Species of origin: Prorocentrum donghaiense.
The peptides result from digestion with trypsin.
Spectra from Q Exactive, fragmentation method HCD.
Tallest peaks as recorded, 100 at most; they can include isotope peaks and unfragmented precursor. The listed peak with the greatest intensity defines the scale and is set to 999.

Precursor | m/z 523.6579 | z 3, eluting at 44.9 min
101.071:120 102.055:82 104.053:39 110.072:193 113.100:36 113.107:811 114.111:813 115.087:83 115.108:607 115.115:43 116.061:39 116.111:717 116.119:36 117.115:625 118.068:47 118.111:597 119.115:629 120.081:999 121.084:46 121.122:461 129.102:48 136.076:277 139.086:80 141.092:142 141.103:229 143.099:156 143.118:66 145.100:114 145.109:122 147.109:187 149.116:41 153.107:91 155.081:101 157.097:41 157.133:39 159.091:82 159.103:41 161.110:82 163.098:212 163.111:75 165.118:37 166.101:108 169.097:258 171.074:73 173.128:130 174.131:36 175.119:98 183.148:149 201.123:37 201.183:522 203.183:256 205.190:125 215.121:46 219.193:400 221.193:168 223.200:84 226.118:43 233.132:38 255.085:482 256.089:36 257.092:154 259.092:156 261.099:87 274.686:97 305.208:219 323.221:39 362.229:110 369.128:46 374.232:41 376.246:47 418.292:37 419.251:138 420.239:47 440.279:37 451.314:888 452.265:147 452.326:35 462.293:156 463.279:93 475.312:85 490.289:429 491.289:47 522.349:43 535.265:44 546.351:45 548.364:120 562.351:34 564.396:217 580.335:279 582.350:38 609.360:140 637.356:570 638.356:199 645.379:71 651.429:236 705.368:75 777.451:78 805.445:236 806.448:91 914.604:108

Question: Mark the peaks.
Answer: 451.314 y(1), 564.396 y(2), 651.429 y(3), 362.229 b(1), 419.251 b(2), 490.289 b(3), 637.356 b(4), 805.445 b(6), 462.293 a(3), 609.360 a(4), 777.451 a(6), 305.208 cleaved tag, 113.107 tag reporter, 114.111 tag reporter, 115.108 tag reporter, 115.115 tag reporter, 116.111 tag reporter, 116.119 tag reporter, 117.115 tag reporter, 118.111 tag reporter, 119.115 tag reporter, 121.122 tag reporter, 491.289 b(3) M+1, 638.356 b(4) M+1, 806.448 b(6) M+1

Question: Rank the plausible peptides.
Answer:
#1 (itraq8)-GGAFPAISLK(itraq8), probability 99%